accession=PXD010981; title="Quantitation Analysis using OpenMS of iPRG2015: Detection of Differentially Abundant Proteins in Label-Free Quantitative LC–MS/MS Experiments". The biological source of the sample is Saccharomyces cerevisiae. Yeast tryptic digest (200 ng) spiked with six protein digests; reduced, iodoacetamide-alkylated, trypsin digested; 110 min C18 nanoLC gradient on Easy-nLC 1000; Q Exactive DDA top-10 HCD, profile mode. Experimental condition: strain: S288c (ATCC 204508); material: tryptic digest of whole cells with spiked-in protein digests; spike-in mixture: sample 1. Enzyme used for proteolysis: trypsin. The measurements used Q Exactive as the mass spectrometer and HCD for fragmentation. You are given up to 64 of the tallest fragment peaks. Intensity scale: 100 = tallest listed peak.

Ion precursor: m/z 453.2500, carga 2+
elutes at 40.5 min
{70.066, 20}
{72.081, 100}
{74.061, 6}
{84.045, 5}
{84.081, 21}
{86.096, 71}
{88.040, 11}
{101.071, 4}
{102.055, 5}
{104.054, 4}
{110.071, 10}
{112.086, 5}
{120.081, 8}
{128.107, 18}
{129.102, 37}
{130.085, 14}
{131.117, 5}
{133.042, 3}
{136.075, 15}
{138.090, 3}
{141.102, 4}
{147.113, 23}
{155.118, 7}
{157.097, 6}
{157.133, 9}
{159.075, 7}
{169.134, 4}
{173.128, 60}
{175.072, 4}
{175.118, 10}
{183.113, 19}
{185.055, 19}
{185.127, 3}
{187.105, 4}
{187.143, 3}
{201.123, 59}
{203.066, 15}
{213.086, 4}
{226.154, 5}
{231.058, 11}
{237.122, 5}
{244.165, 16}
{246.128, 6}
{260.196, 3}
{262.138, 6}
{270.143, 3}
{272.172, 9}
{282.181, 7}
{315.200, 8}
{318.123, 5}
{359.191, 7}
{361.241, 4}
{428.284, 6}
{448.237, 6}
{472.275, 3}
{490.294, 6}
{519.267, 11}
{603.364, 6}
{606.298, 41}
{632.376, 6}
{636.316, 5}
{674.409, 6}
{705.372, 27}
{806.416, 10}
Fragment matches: V immonium 72.081; T immonium 74.061; L/I immonium 86.096; R-NH3 immonium 112.086; C(cam) immonium 133.042; internal AI-CO 157.133; internal SA 159.075; a(2) 173.128; y(1) 175.118; b(2)-H2O 183.113; internal AI 185.127; internal VS 187.105; b(2) 201.123; b(3)-H2O 282.181; y(2)-NH3 318.123; internal TVSA 359.191; y(3) 448.237; y(4) 519.267; y(5) 606.298; y(6) 705.372; y(7) 806.416
Proposed peptide: VTVSAIC(cam)R (probable, 90%)
PTMs: carbamidomethylation on C7 | Calculated mass: 904.4800 Da | Precursor error: +6.0 ppm | Share of listed intensity explained: 55% | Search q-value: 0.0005 | Source protein: U3 small nucleolar ribonucleoprotein protein IMP3 (IMP3, P32899) | Protein's organism: Saccharomyces cerevisiae | Measured neutral mass: 904.485 Da